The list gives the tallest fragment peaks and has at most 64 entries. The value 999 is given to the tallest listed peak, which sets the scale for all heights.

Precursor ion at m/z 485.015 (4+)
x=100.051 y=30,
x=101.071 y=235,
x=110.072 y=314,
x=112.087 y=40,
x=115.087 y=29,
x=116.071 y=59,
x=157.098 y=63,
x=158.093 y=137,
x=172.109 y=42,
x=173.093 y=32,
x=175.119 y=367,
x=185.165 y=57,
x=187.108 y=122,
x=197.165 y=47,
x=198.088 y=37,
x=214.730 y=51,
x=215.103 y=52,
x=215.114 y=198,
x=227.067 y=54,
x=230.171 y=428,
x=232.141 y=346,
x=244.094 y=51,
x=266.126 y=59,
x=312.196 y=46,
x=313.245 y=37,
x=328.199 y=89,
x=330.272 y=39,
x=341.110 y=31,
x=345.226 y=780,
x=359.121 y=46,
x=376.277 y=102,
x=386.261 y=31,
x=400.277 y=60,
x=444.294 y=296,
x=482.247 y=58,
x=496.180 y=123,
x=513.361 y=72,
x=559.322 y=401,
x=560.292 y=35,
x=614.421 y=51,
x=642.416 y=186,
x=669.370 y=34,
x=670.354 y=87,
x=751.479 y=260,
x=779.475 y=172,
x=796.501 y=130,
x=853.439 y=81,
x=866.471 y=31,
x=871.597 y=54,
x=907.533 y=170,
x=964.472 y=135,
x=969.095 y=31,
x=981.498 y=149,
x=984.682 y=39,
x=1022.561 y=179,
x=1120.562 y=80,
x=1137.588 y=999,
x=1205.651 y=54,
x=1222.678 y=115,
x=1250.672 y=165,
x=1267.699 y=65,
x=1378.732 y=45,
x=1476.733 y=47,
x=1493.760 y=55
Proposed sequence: GVQK(tmt)HQDDLQDVIGR (very high, 99%)
Molecular formula: C79[13C]4H138N25[15N]O27; Theoretical neutral mass: 1936.0329 Da; Share of listed intensity explained: 80%; Bonds covered: 12 of 14; Stretches of unproven order: G1-V2, Q3-K4
Peaks accounted for:
b8	1137.588
y3	345.226
cleaved tag	230.171
y5	559.322
y1	175.119
y2	232.141
imm. H	110.072
y4	444.294
a5	751.479
imm. Q	101.071
y2-NH3	215.114
b4	642.416
b7	1022.561
b5	779.475
b6	907.533
b9	1250.672
y1-NH3	158.093
internal HQDD	496.180
internal DV-CO	187.108
a9	1222.678
y3-NH3	328.199
y6-NH3	670.354
b8-NH3	1120.562
b2	157.098
internal HQ	266.126
b11	1493.760
internal DV	215.103
internal QD	244.094
a4	614.421
b11-NH3	1476.733
internal QDD	359.121
b10	1378.732
imm. R-NH3	112.087
b8-H2O++	560.292
y6-H2O	669.370

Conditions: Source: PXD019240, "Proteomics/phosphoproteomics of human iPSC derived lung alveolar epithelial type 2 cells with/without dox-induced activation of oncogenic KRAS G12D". Sample species: Homo sapiens. The sample: strain: iPSC line with NKX2-1 GFP and SFTPC tdTomato reporters; material: iPSC-derived alveolar epithelial type 2 cells; genotype: doxycycline-inducible KRAS G12D in AAVS1; extract: whole proteome; tmt mix: doxycycline vs vehicle. The proteins were cleaved with trypsin. MS used: Q Exactive HF-X. These are deconvoluted peaks, so an ion of higher charge, the precursor included, can appear at its 1+ m/z.